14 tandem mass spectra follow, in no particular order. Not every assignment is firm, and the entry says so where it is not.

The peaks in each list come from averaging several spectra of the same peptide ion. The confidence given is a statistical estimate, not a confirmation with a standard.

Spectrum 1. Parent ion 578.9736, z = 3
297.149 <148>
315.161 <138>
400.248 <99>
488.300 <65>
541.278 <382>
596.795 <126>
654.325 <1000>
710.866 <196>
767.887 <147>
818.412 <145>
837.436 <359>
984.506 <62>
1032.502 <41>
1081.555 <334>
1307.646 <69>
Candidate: VTNLPEPFPHDLVEK
Conf.: almost certain
Peak labels: {"b3-H2O": 297.149, "b3": 315.161, "y4": 488.300, "y9^2": 541.278, "y10-H2O^2": 596.795, "y12^2": 710.866, "y13^2": 767.887, "y14^2": 818.412, "y7": 837.436, "y8": 984.506, "y9": 1081.555, "y11": 1307.646}

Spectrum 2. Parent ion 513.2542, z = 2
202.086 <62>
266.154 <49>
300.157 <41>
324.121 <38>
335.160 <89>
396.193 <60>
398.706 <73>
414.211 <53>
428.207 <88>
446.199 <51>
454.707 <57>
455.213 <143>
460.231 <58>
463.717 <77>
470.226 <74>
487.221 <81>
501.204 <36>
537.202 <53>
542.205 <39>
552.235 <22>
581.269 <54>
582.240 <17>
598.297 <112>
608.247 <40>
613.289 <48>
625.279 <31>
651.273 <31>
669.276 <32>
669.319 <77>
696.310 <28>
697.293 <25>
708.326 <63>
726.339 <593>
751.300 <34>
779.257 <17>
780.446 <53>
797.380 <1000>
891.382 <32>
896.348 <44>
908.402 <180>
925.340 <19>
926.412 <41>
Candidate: VEAGAQGEHK
Conf.: almost certain
Peak labels: {"y2-H2O": 266.154, "b3": 300.157, "GEH internal": 324.121, "y6^2": 335.160, "y3-NH3": 396.193, "b5": 428.207, "y9-H2O^2": 454.707, "y9-NH3^2": 455.213, "y9^2": 463.717, "y4": 470.226, "y5-NH3": 581.269, "y5": 598.297, "b7": 613.289, "y6": 669.319, "y7-H2O": 708.326, "y7": 726.339, "y8": 797.380, "y9-H2O": 908.402, "y9": 926.412}

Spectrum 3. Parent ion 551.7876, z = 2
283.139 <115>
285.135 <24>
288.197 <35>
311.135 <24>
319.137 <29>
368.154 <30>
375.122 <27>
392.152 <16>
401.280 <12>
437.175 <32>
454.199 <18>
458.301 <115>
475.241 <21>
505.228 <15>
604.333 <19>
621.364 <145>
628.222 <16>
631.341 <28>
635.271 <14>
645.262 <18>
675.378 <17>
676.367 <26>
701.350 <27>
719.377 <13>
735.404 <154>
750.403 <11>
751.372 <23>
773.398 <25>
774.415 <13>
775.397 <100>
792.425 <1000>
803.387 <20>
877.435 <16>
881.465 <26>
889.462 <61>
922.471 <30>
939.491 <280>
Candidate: YFGNYGIIR
Conf.: almost certain
Peak labels: {"a2": 283.139, "y2": 288.197, "b2": 311.135, "FGN internal": 319.137, "b3": 368.154, "GNYG internal": 392.152, "y3": 401.280, "y4": 458.301, "y5-NH3": 604.333, "y5": 621.364, "b5": 645.262, "y6": 735.404, "y7-NH3": 775.397, "y7": 792.425, "y8-NH3": 922.471, "y8": 939.491}

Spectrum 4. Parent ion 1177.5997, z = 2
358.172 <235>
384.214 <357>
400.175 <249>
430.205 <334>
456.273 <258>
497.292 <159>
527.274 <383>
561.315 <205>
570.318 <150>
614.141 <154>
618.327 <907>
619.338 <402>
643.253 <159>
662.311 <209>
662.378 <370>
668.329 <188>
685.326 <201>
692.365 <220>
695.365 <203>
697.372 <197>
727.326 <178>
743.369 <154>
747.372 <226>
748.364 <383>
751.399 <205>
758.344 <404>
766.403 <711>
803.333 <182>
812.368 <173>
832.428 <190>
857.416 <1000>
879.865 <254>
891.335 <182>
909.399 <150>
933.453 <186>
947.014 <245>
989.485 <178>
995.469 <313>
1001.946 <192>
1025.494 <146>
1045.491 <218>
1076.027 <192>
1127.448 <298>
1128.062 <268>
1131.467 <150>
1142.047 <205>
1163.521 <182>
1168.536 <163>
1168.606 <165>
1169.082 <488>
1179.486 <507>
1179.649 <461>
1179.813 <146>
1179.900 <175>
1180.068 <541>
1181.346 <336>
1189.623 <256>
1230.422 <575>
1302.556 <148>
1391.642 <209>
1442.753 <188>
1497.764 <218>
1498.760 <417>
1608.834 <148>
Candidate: VQEAVAC[+57.0215]VPAAAQAQLEPAAGFR
Conf.: highly likely
Peak labels: {"VAC[+57.0215]V internal": 430.205, "b5": 527.274, "y6": 618.327, "y6+i": 619.338, "y14-NH3^2": 692.365, "y7": 747.372, "b7": 758.344, "b8": 857.416, "b10": 1025.494, "y22^2": 1128.062, "parent-H2O^2": 1168.606, "parent-NH3^2": 1169.082, "y15": 1497.764}

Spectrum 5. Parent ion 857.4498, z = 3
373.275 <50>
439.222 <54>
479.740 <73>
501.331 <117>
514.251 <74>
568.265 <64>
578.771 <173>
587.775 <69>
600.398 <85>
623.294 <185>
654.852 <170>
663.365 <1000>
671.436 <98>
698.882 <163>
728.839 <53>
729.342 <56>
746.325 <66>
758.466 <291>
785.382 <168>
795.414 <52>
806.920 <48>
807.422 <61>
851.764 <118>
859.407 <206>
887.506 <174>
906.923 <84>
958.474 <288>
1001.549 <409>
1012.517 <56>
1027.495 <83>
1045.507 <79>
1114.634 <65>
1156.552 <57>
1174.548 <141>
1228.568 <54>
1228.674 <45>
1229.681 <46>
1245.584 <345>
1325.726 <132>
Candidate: YPLNEELVSEAPNINESAVQLIK
Conf.: almost certain
Peak labels: {"y3": 373.275, "PNIN internal": 439.222, "y4": 501.331, "PNINE internal": 568.265, "y5": 600.398, "y12-NH3^2": 654.852, "y12^2": 663.365, "y6": 671.436, "y13^2": 698.882, "b6": 746.325, "y7": 758.466, "y15^2": 806.920, "y15^2+i": 807.422, "parent-NH3^3": 851.764, "b7": 859.407, "y8": 887.506, "b8": 958.474, "y9": 1001.549, "b9-H2O": 1027.495, "b9": 1045.507, "y10": 1114.634, "b10": 1174.548, "y11": 1228.674, "y11+i": 1229.681, "b11": 1245.584, "y12": 1325.726}

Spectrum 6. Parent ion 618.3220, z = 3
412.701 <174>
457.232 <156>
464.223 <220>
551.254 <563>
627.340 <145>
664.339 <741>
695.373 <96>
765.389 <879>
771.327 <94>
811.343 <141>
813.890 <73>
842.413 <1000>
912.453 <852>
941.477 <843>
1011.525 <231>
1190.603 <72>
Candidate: VKPEATSEVFTLSWMK
Conf.: highly likely
Peak labels: {"b8-H2O^2": 412.701, "y3": 464.223, "y4": 551.254, "y5": 664.339, "b13^2": 695.373, "y6": 765.389, "b8": 842.413, "y7": 912.453, "b9": 941.477, "y8": 1011.525}

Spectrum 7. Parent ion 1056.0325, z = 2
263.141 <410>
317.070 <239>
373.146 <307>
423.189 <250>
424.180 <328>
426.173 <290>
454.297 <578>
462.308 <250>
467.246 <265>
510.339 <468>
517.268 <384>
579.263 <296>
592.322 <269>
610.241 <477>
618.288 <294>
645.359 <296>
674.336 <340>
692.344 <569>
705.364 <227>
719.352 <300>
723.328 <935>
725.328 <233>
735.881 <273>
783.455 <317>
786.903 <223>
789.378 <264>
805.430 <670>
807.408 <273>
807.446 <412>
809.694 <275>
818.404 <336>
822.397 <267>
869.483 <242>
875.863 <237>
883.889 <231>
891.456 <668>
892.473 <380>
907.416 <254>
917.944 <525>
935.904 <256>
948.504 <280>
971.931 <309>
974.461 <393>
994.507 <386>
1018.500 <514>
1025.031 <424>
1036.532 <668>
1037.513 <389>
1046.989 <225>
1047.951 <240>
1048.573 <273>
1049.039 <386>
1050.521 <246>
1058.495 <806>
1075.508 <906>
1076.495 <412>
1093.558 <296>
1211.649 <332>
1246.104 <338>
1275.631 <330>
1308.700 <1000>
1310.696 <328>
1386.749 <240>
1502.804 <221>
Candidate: YLM[+15.9949]GEILSIGAEVSEVEAGK
Conf.: highly likely
Peak labels: {"b3": 424.180, "b5": 610.241, "y7": 719.352, "b6": 723.328, "y16-NH3^2": 807.408, "y8": 818.404, "y18^2": 917.944, "y19^2": 974.461, "y10": 1018.500, "b9": 1036.532, "parent-H2O^2": 1046.989, "y11-NH3": 1058.495, "y11": 1075.508, "y11+i": 1076.495, "b10": 1093.558, "y13": 1275.631}

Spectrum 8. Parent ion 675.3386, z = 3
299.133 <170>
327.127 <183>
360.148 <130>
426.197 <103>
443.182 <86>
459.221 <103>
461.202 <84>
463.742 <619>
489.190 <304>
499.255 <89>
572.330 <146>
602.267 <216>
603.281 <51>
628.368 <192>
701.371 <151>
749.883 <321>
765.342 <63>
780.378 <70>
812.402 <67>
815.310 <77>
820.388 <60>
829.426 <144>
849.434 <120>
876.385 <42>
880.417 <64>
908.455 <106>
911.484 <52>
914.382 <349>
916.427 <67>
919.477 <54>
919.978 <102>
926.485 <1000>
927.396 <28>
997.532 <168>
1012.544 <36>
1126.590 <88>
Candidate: YYVPFDELAPQESQPIK
Conf.: almost certain
Peak labels: {"a2": 299.133, "b2": 327.127, "PFD internal": 360.148, "b3": 426.197, "VPFD internal": 459.221, "y8^2": 463.742, "PFDE internal": 489.190, "y9^2": 499.255, "y5": 572.330, "PFDEL internal": 602.267, "PFDEL internal+i": 603.281, "y6": 701.371, "y7-NH3": 812.402, "y7": 829.426, "y15^2": 849.434, "y8-H2O": 908.455, "b7": 914.382, "y8": 926.485, "y9": 997.532}

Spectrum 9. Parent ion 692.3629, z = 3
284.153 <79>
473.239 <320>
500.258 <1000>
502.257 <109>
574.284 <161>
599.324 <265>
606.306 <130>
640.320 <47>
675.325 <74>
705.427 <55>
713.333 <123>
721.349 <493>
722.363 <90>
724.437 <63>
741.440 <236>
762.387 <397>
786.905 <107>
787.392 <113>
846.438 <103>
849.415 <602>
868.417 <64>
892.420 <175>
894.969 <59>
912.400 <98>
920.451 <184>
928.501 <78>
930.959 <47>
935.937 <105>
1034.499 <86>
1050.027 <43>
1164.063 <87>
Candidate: VTTLVNIWNNASYVPMPR
Conf.: highly likely
Peak labels: {"b3-H2O": 284.153, "y4": 500.258, "y5": 599.324, "b7": 741.440, "y6": 762.387, "y7": 849.415, "y8": 920.451, "y9": 1034.499}

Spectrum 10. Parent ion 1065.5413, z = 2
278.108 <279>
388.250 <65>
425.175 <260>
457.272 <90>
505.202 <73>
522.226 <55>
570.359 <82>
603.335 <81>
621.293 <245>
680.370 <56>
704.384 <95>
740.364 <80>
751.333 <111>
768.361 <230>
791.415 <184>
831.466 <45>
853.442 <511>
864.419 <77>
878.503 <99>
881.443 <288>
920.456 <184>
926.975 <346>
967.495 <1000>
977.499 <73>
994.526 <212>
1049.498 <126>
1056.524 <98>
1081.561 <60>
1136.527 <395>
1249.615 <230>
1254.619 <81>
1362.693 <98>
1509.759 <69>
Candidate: YNFPVFLLSEESTNTLQK
Conf.: almost certain
Peak labels: {"b2": 278.108, "y3": 388.250, "b3": 425.175, "PVFL internal": 457.272, "b4-NH3": 505.202, "b4": 522.226, "PVFLL internal": 570.359, "y5": 603.335, "b5": 621.293, "y6": 704.384, "a6": 740.364, "b6-NH3": 751.333, "b6": 768.361, "y7": 791.415, "y15^2": 853.442, "b7-NH3": 864.419, "b7": 881.443, "y8": 920.456, "y16^2": 926.975, "b8-NH3": 977.499, "b8": 994.526, "y9": 1049.498, "parent-H2O^2": 1056.524, "b9": 1081.561, "y10": 1136.527, "y11": 1249.615, "y12": 1362.693, "y13": 1509.759}

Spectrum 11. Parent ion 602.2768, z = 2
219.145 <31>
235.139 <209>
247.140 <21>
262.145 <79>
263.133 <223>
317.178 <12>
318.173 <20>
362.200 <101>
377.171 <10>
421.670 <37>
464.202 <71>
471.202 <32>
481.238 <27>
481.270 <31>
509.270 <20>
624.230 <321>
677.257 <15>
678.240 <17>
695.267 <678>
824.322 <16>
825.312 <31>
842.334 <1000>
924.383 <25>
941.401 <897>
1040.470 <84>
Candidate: YVVFAC[+57.0215]SDSR
Conf.: almost certain
Peak labels: {"VF-CO internal": 219.145, "a2": 235.139, "VF internal": 247.140, "y2": 262.145, "b2": 263.133, "VFA internal": 318.173, "b3": 362.200, "y3": 377.171, "y7^2": 421.670, "y4": 464.202, "y8^2": 471.202, "a4": 481.270, "b4": 509.270, "y5": 624.230, "y6-H2O": 677.257, "y6-NH3": 678.240, "y6": 695.267, "y7-H2O": 824.322, "y7-NH3": 825.312, "y7": 842.334, "b8-H2O": 924.383, "y8": 941.401, "y9": 1040.470}

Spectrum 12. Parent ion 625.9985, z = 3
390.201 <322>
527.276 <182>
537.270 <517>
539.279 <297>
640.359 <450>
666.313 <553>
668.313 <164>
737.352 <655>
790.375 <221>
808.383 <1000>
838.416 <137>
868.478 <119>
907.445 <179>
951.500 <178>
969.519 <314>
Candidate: VLAENLLDTVAAEFGASR
Conf.: almost certain
Peak labels: {"y4": 390.201, "b5": 527.276, "y5": 537.270, "b6": 640.359, "y6": 666.313, "y7": 737.352, "y8-H2O": 790.375, "y8": 808.383, "b8": 868.478, "y9": 907.445, "b9-H2O": 951.500, "b9": 969.519}

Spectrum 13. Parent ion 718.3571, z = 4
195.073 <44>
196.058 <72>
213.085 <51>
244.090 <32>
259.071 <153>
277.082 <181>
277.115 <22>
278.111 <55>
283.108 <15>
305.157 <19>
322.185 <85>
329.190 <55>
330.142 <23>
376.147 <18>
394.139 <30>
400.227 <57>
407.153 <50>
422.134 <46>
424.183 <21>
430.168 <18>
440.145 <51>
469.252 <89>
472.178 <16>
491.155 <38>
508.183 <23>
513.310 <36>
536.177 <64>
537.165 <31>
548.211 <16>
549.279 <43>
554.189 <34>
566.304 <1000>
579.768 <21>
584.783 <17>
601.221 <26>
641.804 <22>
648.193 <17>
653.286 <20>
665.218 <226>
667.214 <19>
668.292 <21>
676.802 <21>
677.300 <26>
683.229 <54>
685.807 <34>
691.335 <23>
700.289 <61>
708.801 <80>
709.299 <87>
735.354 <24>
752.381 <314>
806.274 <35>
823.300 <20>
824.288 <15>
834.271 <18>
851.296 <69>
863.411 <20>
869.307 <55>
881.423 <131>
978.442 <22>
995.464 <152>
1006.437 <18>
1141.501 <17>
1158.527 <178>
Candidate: VSHWTTLDEVNVAAIGSYDNGQIAPGR
Conf.: about even
Peak labels: {"y3": 329.190, "y4": 400.227, "y5": 513.310, "b10^2": 584.783, "b11^2": 641.804, "b12^2": 691.335}

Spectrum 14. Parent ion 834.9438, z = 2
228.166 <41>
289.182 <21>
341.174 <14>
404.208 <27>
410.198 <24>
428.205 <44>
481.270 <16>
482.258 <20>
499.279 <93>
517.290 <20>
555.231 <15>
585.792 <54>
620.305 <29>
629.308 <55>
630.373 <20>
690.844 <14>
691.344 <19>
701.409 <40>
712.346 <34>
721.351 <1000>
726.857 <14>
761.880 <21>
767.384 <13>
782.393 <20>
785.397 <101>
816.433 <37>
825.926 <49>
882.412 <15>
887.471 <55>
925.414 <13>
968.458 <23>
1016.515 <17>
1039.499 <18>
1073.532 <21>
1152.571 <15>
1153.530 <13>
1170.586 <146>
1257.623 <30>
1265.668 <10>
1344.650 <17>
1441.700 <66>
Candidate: VKPSSPGEADALLDAAK
Conf.: almost certain
Peak labels: {"b2": 228.166, "y3": 289.182, "y4": 404.208, "b5-H2O": 481.270, "b5-NH3": 482.258, "b5": 499.279, "y5": 517.290, "PSSPGE internal": 555.231, "y12^2": 585.792, "y13-H2O^2": 620.305, "y13^2": 629.308, "y6": 630.373, "b14^2": 690.844, "b14^2+i": 691.344, "y7": 701.409, "y15-H2O^2": 712.346, "y15^2": 721.351, "b16^2": 761.880, "b8": 782.393, "y16^2": 785.397, "y8": 816.433, "parent-H2O^2": 825.926, "y9": 887.471, "b10": 968.458, "y10": 1016.515, "b11": 1039.499, "y11": 1073.532, "b12": 1152.571, "y12": 1170.586, "y13": 1257.623, "b13": 1265.668, "y14": 1344.650, "y15": 1441.700}

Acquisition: The sample derives from Zea mays. The data were collected using CID fragmentation.